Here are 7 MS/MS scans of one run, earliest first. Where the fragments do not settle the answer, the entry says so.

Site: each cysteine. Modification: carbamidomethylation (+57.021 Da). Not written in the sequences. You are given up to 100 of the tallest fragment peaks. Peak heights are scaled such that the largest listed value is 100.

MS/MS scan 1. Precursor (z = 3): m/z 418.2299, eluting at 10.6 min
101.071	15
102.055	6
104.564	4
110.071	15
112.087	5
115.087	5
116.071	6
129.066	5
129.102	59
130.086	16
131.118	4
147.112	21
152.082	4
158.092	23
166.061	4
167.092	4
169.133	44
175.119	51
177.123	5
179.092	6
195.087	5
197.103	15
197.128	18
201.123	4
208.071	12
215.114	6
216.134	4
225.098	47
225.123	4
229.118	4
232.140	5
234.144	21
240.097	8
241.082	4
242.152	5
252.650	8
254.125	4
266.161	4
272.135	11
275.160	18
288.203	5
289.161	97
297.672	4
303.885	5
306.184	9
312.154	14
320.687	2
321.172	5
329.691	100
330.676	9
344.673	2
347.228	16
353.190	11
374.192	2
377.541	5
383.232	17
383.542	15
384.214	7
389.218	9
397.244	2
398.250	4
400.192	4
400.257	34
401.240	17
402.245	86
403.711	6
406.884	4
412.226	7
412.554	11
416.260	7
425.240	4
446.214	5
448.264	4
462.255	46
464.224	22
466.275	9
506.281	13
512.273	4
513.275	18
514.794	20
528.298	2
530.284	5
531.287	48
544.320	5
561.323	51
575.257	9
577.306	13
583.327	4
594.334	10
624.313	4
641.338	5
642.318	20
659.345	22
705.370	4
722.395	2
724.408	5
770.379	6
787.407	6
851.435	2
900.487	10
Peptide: SHKLQQELGGR (confidence 99%)
Mods: none; Species: Homo sapiens; Precursor neutral mass: 1251.668 Da
Fragment matches: 175.119 is y1; 232.140 is y2; 289.161 is y3; 402.245 is y4; 531.287 is y5; 659.345 is y6; 787.407 is y7; 900.487 is y8; 514.794 is y9 2+; 583.327 is y10 2+; 389.218 is y10 3+; 225.098 is b2; 353.190 is b3; 466.275 is b4; 594.334 is b5; 297.672 is b5 2+; 722.395 is b6; 851.435 is b7; 158.092 is y1-NH3; 215.114 is y2-NH3; 272.135 is y3-NH3; 513.275 is y5-H2O; 641.338 is y6-H2O; 642.318 is y6-NH3; 321.172 is y6-H2O 2+; 770.379 is y7-NH3; 506.281 is y9-NH3 2+; 448.264 is b4-H2O; 577.306 is b5-NH3; 705.370 is b6-NH3; 197.103 is a2; 412.226 is prec-H2O 3+; 412.554 is prec-NH3 3+; 266.161 is int(HK); 101.071 is immonium Q; 102.055 is immonium E; 110.071 is immonium H; 112.087 is immonium R-NH3

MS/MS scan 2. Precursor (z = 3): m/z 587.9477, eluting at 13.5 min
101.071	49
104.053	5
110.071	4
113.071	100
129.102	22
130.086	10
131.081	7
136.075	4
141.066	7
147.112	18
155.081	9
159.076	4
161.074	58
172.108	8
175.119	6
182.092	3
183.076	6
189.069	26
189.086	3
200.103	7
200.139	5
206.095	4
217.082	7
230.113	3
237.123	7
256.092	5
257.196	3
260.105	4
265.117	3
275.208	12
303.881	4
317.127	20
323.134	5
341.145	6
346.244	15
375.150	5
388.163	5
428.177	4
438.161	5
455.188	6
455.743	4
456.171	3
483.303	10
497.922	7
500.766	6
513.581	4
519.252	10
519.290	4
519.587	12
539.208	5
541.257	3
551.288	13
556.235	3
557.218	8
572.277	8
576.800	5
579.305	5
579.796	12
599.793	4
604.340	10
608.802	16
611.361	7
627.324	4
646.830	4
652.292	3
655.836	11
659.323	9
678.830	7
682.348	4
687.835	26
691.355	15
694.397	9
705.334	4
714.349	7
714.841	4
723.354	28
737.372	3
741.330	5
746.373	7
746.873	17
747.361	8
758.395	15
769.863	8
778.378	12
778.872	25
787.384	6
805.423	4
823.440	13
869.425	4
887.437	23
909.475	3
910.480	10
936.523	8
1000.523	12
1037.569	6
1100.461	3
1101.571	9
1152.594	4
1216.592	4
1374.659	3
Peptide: GMQAGTDTLEM(ox)QHAKK (confidence 99%)
Mods: oxidation on M11; Species: Homo sapiens; Precursor neutral mass: 1760.821 Da
Fragment matches: 147.112 is y1; 275.208 is y2; 346.244 is y3; 483.303 is y4; 611.361 is y5; 758.395 is y6; 887.437 is y7; 1000.523 is y8; 500.766 is y8 2+; 1101.571 is y9; 551.288 is y9 2+; 1216.592 is y10; 608.802 is y10 2+; 659.323 is y11 2+; 1374.659 is y12; 687.835 is y12 2+; 723.354 is y13 2+; 787.384 is y14 2+; 189.069 is b2; 317.127 is b3; 388.163 is b4; 129.102 is y1-H2O; 130.086 is y1-NH3; 257.196 is y2-H2O; 694.397 is y6-CH4SO; 823.440 is y7-CH4SO; 869.425 is y7-H2O; 936.523 is y8-CH4SO; 1037.569 is y9-CH4SO; 519.290 is y9-CH4SO 2+; 1152.594 is y10-CH4SO; 576.800 is y10-CH4SO 2+; 599.793 is y10-H2O 2+; 627.324 is y11-CH4SO 2+; 655.836 is y12-CH4SO 2+; 678.830 is y12-H2O 2+; 691.355 is y13-CH4SO 2+; 714.349 is y13-H2O 2+; 714.841 is y13-NH3 2+; 778.378 is y14-H2O 2+; 778.872 is y14-NH3 2+; 161.074 is a2; 131.081 is int(GT-CO); 141.066 is int(GT-H2O); 159.076 is int(GT); 172.108 is int(QA-CO); 189.086 is int(TD-CO); 200.103 is int(QA); 200.139 is int(AK); 217.082 is int(TD); 230.113 is int(AGT); 260.105 is int(MQ); 375.150 is int(GTDT); 101.071 is immonium Q; 104.053 is immonium M; 110.071 is immonium H

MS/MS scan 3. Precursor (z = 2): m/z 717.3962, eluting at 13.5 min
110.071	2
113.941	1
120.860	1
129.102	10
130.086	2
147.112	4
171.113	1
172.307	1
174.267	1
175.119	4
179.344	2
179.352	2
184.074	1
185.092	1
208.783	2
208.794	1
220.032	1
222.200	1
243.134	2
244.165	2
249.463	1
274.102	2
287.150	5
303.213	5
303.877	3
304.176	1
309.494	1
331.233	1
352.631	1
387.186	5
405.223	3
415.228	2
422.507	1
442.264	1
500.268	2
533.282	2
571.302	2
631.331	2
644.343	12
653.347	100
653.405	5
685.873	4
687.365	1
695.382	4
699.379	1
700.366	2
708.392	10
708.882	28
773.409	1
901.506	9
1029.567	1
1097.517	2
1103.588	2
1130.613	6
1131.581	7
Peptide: FRTQPITSAERK (confidence 90%)
Mods: none; Species: Homo sapiens; Precursor neutral mass: 1432.778 Da
Fragment matches: 147.112 is y1; 303.213 is y2; 901.506 is y8; 1029.567 is y9; 1130.613 is y10; 304.176 is b2; 405.223 is b3; 533.282 is b4; 1131.581 is b10; 644.343 is b11 2+; 129.102 is y1-H2O; 130.086 is y1-NH3; 415.228 is y3-NH3; 287.150 is b2-NH3; 1103.588 is a10; 708.392 is prec-H2O 2+; 708.882 is prec-NH3 2+

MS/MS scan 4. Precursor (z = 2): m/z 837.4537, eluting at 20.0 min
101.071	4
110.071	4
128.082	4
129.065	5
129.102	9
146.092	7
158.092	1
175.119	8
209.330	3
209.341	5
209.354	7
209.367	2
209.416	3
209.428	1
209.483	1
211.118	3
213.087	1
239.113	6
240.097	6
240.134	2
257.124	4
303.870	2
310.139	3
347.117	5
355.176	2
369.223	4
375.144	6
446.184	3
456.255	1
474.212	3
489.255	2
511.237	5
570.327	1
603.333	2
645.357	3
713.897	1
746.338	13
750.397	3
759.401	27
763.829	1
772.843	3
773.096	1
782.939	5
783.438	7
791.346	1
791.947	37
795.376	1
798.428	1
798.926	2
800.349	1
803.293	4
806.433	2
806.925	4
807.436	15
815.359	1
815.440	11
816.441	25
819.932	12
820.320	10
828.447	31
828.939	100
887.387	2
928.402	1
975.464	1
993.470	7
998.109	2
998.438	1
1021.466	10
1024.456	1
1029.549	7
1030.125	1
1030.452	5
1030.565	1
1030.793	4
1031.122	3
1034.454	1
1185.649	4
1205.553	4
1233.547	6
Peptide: QFGRRPVVGQCTIR (confidence 60%); alternatively other (confidence 40%)
Precursor neutral mass: 1672.893 Da
Fragment matches: 175.119 is y1; 1029.549 is y9; 1185.649 is y10; 489.255 is b4; 645.357 is b5; 750.397 is b13 2+; 158.092 is y1-NH3; 101.071 is a1; 828.447 is prec-H2O 2+; 828.939 is prec-NH3 2+

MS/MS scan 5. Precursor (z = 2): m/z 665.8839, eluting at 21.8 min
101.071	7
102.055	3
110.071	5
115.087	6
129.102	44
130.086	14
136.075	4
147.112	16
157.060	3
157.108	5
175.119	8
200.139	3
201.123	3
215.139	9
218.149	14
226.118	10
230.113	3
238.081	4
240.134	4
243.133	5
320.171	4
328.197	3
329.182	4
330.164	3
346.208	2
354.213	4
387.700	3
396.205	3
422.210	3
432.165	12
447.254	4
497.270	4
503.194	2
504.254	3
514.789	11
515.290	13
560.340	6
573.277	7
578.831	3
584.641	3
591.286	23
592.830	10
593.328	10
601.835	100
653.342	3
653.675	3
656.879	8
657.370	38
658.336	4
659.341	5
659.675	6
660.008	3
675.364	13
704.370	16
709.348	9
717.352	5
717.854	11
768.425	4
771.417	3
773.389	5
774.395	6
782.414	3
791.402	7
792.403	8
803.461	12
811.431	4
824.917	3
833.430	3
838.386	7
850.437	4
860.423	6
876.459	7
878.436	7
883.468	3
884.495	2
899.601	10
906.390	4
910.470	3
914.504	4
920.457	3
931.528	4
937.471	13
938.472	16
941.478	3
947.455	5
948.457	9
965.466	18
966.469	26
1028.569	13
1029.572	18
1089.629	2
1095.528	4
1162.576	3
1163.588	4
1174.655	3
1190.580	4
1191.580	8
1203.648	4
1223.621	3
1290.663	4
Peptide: RCDIIIISGRK (confidence 99%)
Mods: only the fixed ones; Species: Homo sapiens; Precursor neutral mass: 1329.753 Da
Fragment matches: 147.112 is y1; 899.601 is y8; 1174.655 is y10; 432.165 is b3; 658.336 is b5; 771.417 is b6; 884.495 is b7; 592.830 is b10 2+; 129.102 is y1-H2O; 130.086 is y1-NH3; 578.831 is y10-H2O 2+; 656.879 is prec-H2O 2+; 657.370 is prec-NH3 2+; 593.328 is b10 2+ M+1

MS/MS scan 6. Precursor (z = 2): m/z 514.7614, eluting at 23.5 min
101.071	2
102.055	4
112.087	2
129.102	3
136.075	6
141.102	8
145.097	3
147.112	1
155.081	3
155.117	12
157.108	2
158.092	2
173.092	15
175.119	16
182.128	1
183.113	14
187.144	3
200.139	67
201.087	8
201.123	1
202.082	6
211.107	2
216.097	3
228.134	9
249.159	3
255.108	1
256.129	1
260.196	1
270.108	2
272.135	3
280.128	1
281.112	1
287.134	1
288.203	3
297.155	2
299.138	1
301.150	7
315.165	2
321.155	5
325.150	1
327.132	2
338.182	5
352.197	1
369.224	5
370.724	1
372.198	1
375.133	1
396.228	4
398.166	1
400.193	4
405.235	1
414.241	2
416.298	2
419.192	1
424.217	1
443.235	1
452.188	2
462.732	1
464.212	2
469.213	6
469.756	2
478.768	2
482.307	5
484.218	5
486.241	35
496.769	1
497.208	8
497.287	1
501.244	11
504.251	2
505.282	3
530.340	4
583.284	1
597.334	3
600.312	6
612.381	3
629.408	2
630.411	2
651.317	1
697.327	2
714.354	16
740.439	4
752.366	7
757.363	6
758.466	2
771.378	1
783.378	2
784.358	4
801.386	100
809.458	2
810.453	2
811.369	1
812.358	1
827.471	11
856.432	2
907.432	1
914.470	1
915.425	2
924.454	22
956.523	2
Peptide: NISNVYYR (confidence 99%)
Mods: none; Species: Homo sapiens; Precursor neutral mass: 1027.508 Da
Fragment matches: 175.119 is y1; 338.182 is y2; 501.244 is y3; 600.312 is y4; 714.354 is y5; 801.386 is y6; 914.470 is y7; 228.134 is b2; 315.165 is b3; 157.108 is y1-H2O; 158.092 is y1-NH3; 321.155 is y2-NH3; 484.218 is y3-NH3; 583.284 is y4-NH3; 697.327 is y5-NH3; 783.378 is y6-H2O; 784.358 is y6-NH3; 211.107 is b2-NH3; 297.155 is b3-H2O; 200.139 is a2; 183.113 is int(IS-H2O); 201.123 is int(IS); 202.082 is int(SN); 299.138 is int(YY-CO); 301.150 is int(SNV); 327.132 is int(YY); 464.212 is int(SNVY); 112.087 is immonium R-NH3; 136.075 is immonium Y

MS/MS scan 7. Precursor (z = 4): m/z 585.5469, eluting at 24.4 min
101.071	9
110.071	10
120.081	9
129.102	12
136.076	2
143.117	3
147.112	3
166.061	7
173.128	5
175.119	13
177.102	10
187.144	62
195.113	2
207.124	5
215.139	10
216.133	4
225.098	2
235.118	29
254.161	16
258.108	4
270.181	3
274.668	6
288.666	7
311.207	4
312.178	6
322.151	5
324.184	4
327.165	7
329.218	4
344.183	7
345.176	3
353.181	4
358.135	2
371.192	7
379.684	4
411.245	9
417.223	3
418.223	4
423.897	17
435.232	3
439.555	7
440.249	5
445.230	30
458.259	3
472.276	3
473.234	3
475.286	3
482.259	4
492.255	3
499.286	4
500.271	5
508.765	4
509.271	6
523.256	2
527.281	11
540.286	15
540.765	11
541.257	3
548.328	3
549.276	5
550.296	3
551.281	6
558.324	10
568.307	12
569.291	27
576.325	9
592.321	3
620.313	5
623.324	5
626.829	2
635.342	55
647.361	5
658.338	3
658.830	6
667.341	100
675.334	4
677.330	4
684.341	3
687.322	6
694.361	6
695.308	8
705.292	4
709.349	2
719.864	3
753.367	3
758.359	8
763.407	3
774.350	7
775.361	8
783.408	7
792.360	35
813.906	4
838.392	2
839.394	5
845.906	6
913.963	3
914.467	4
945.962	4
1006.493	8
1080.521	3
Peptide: TLPHSLGGAGDPRPPQAM(ox)EVHR (confidence 99%)
Mods: oxidation on M18; Species: Homo sapiens; Precursor neutral mass: 2338.158 Da
Fragment matches: 175.119 is y1; 312.178 is y2; 411.245 is y3; 540.286 is y4; 687.322 is y5; 758.359 is y6; 379.684 is y6 2+; 1080.521 is y9; 540.765 is y9 2+; 667.341 is y11 2+; 445.230 is y11 3+; 753.367 is y13 2+; 845.906 is y16 2+; 945.962 is y18 2+; 215.139 is b2; 763.407 is b8; 1006.493 is b11; 523.256 is y4-NH3; 623.324 is y5-CH4SO; 694.361 is y6-CH4SO; 508.765 is y9-CH4SO 2+; 635.342 is y11-CH4SO 2+; 658.338 is y11-H2O 2+; 658.830 is y11-NH3 2+; 813.906 is y16-CH4SO 2+; 913.963 is y18-CH4SO 2+; 187.144 is a2; 322.151 is int(PHS); 435.232 is int(LPHS); 492.255 is int(PHSLG); 549.276 is int(PHSLGG); 576.325 is int(PRPPQ); 647.361 is int(PRPPQA); 101.071 is immonium Q; 110.071 is immonium H; 914.467 is y18-CH4SO 2+ M+1

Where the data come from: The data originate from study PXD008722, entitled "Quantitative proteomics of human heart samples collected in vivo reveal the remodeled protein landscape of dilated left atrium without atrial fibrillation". The biological material was derived from Homo sapiens. Sample conditions: material: right atrium biopsy; clinical group: mitral valve regurgitation; fraction: 12. Digestion protease: trypsin. Instrument used: Q Exactive. Fragmentation used: HCD.